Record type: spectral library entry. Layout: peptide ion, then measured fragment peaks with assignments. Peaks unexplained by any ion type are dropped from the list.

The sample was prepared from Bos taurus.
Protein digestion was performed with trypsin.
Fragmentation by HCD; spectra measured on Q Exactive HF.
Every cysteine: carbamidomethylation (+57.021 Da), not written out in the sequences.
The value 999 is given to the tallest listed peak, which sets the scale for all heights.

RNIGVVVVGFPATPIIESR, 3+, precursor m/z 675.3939
141.1022 145 internal-PA-CO
157.0968 57 internal-GV
169.0970 260 internal-PA
173.0927 96 internal-AT
175.1189 86 y1
262.1517 111 y2
270.1448 193 internal-PAT
320.2024 60 b6^2
504.2705 75 y4
540.3264 135 b5
639.3937 309 b6
710.4713 89 a7
714.4129 454 y6
738.4647 416 b7
815.4590 143 y7
837.5284 143 b8
886.5013 86 y8
894.5514 540 b9
983.5521 999 y9
1041.6251 300 b10
Conf.: near certain, 99%

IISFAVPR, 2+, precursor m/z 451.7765
175.1186 251 y1
199.1806 663 a2
227.1740 207 b2
255.1444 119 y2-NH3
272.1712 117 y2
442.2804 97 y4
589.3498 125 y5
676.3808 999 y6
789.4553 268 y7
Conf.: near certain, 99%

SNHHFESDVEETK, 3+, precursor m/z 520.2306
147.1130 723 y1
185.0558 138 b2-NH3
202.0822 138 b2
230.1512 175 y2-H2O
248.1606 999 y2
321.1299 124 b3-H2O
339.1418 273 b3
359.1951 352 y3-H2O
368.1438 79 b6-NH3^2
376.6595 280 b6^2
377.2046 285 y3
431.1787 198 internal-ESDV
448.2062 403 a4
459.1762 129 b4-NH3
476.1999 651 b4
477.6923 464 b8^2
488.2332 221 y4-H2O
506.2459 610 y4
527.2252 121 b9^2
605.3144 614 y5
610.7708 101 y10^2
720.3392 237 y6
752.3112 239 b6
789.3629 154 y7-H2O
807.3732 836 y7
936.4096 201 y8
954.3709 331 b8
1083.4930 82 y9
Conf.: near certain, 99%

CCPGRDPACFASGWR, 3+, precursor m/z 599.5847
159.0922 167 W immonium
175.1187 176 y1
293.0726 228 a2
321.0664 629 b2
505.2523 386 y4
576.2905 685 y5
723.3533 471 y6
738.8428 890 y13^2
739.3460 999 y13^2+i
883.3846 240 y7
1051.4636 308 y9
Conf.: near certain, 99%